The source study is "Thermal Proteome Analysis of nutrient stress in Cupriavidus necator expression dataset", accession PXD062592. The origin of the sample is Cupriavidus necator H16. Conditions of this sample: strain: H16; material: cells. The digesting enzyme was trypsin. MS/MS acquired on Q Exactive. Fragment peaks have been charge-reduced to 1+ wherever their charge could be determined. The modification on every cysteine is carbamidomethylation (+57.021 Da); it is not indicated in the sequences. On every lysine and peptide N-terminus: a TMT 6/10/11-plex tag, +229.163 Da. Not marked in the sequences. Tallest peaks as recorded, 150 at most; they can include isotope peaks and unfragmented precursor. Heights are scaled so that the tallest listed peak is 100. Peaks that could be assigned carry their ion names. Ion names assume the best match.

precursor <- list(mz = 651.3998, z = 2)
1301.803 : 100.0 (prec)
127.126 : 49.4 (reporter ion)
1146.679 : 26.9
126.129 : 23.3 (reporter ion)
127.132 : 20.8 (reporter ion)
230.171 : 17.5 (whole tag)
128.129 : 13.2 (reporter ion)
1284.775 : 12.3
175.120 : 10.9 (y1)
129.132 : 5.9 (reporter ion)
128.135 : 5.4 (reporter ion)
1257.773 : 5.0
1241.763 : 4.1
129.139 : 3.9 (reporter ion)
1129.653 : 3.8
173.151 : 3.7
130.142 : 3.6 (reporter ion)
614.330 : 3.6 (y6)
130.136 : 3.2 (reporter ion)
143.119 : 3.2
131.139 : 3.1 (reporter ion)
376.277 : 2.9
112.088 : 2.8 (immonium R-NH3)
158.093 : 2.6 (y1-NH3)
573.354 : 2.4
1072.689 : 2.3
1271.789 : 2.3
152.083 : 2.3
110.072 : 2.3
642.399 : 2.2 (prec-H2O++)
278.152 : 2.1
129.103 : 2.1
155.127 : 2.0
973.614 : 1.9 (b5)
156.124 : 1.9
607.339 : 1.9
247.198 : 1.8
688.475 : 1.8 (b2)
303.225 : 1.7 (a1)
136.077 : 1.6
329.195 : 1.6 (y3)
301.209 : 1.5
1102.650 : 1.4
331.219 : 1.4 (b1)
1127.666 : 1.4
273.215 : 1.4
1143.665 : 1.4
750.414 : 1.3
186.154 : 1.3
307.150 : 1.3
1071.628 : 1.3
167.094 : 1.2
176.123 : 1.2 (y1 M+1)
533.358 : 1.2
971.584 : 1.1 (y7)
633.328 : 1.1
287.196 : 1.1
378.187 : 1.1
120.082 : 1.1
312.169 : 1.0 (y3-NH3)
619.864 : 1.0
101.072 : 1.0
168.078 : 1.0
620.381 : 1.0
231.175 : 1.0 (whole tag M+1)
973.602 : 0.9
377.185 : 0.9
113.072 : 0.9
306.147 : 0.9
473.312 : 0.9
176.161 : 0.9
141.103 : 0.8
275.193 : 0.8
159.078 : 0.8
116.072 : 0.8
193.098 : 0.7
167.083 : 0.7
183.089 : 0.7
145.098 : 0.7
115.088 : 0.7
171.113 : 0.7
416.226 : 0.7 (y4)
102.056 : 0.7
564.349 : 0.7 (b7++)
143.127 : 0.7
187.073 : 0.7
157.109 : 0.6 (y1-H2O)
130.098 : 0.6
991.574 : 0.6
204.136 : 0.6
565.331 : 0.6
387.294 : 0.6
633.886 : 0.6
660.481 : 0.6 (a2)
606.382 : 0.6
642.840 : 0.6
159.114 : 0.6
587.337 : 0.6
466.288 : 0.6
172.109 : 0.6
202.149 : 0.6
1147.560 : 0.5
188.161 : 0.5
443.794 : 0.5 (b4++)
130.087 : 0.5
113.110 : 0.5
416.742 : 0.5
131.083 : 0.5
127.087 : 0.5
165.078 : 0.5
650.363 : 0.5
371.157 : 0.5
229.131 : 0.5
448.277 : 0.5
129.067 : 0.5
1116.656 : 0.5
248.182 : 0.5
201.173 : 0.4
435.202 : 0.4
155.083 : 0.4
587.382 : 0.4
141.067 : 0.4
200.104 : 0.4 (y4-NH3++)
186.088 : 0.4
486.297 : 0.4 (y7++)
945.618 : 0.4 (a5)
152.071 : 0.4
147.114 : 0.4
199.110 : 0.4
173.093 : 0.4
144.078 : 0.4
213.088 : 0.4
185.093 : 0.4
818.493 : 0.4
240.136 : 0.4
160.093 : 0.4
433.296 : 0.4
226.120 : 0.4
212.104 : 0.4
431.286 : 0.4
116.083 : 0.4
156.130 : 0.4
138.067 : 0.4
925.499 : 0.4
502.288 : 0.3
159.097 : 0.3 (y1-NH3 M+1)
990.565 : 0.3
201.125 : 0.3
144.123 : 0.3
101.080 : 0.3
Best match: TKPTSPGR (90%)
Modified residues: only the fixed ones
Calculated monoisotopic mass: 1300.7869 Da
Precursor mass error: -1.4 ppm
Explained intensity: 66%
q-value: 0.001
Species: Cupriavidus necator
Observed mass: 1300.785 Da
Stretches of unproven order: P3-T4, P6-G7